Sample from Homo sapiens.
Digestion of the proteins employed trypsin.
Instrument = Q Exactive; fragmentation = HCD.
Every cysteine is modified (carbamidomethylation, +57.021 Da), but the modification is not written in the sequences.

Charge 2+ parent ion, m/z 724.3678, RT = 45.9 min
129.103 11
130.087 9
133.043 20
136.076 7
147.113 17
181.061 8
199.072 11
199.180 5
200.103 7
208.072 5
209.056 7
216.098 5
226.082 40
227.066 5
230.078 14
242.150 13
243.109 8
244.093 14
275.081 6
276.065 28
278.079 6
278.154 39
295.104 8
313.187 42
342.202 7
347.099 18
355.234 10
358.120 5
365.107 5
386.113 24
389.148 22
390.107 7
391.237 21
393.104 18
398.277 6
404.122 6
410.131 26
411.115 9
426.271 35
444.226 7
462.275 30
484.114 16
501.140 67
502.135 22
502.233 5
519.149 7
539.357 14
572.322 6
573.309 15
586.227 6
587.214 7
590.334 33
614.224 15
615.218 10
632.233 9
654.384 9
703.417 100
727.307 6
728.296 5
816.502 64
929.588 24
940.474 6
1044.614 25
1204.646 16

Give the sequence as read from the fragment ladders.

Given a precursor m/z of 724.3678 and a charge of 2+, the neutral mass equals 1446.721 Da.

y ions read from the C-terminal end; the starting point is water plus a proton (19.018):
y1 147.113: +128.095 = K
y2 278.154: +131.041 = M
y3 391.237: +113.083 = L/I
y4 462.275: +71.038 = A
y5 590.334: +128.059 = Q
y6 703.417: +113.083 = L/I
y7 816.502: +113.085 = L/I
y8 929.588: +113.086 = L/I
y9 1044.614: +115.026 = D
y10 1204.646: +160.032 = C(+57.02)
Mass difference, last y ion to MH+: 243.08 = a mass that would fit D + Q, or E + N, or G + W

The b series is read from the N-terminus and starts from a proton (1.007):
b2 244.093: +243.086 = a mass that would fit D + Q, or E + N, or G + W
b3 404.122: +160.029 = C(+57.02)
b4 519.149: +115.027 = D
b5 632.233: +113.084 = L/I

Together the steps give <243.086>CDLLLQALMK, with each open stretch written as its mass. Any L could be I.

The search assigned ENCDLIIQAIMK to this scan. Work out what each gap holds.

EN accounts for the 243.086 gap (calc. 243.086).
Its calculated mass is 1446.721 Da, and the precursor gives 1446.721.

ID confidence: 99%
Marked peaks: y1-H2O at 129.103, y1-NH3 at 130.087, immonium C(cam) at 133.043, y1 at 147.113, internal-QA at 200.103, a2 at 216.098, b2-H2O at 226.082, b2-NH3 at 227.066, internal-IQ at 242.150, b2 at 244.093, internal-NC at 275.081, internal-CD at 276.065, y2 at 278.154, internal-IQA at 313.187, internal-DLI at 342.202, internal-IIQ at 355.234, b3-H2O at 386.113, internal-CDL at 389.148, internal-NCD at 390.107, y3 at 391.237, b3 at 404.122, internal-IIQA at 426.271, internal-QAIM at 444.226, y4 at 462.275, b4-H2O at 501.140, internal-CDLI at 502.233, b4 at 519.149, y5-NH3 at 573.309, y5 at 590.334, b5-H2O at 614.224, b5 at 632.233, y6 at 703.417, b6-H2O at 727.307, b6-NH3 at 728.296, y7 at 816.502, y8 at 929.588, y9 at 1044.614, y10 at 1204.646